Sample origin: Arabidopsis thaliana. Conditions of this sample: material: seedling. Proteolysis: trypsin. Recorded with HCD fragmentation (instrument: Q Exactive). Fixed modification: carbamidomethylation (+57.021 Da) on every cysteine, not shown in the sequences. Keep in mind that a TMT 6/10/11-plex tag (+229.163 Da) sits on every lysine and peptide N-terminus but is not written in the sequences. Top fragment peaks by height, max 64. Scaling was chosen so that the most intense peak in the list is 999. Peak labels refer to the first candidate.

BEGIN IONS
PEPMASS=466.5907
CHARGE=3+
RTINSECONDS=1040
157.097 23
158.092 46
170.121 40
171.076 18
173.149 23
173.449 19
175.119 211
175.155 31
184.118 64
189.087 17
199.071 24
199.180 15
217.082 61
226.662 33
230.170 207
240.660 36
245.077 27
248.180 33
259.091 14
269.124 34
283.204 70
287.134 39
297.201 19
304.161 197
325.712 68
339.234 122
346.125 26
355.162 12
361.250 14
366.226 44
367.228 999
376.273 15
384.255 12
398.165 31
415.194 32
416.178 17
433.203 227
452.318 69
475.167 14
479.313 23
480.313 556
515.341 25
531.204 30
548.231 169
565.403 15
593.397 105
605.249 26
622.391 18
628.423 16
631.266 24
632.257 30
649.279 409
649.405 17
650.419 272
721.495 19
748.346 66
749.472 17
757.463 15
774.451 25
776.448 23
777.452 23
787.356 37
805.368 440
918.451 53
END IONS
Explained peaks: y1 175.119, y2 304.161, y3 433.203, y4 548.231, y5 649.279, y6 748.346, y7 805.368, y8 918.451, b1 367.228, b1^2 184.118, b2 480.313, b2^2 240.660, b3 593.397, b3^2 297.201, b4 650.419, b4^2 325.712, y1-NH3 158.092, y2-NH3 287.134, y3-H2O 415.194, y3-NH3 416.178, y4-NH3 531.204, y5-H2O 631.266, y5-NH3 632.257, y7-H2O 787.356, a1 339.234, a2 452.318, a3 565.403, GV internal 157.097, TD-CO internal 189.087, TD-H2O internal 199.071, TD internal 217.082, DE internal 245.077, EE internal 259.091, TDE internal 346.125, TDEE internal 475.167, intact tag 230.170
ID: HLLGVTDEER
Confidence in the match: 0.99
Runners-up: n/a
Modified residues: only the fixed ones; Theoretical neutral mass: 1396.7513 Da; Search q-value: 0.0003; Observed mass: 1396.750 Da; Residues whose order the peaks leave open: none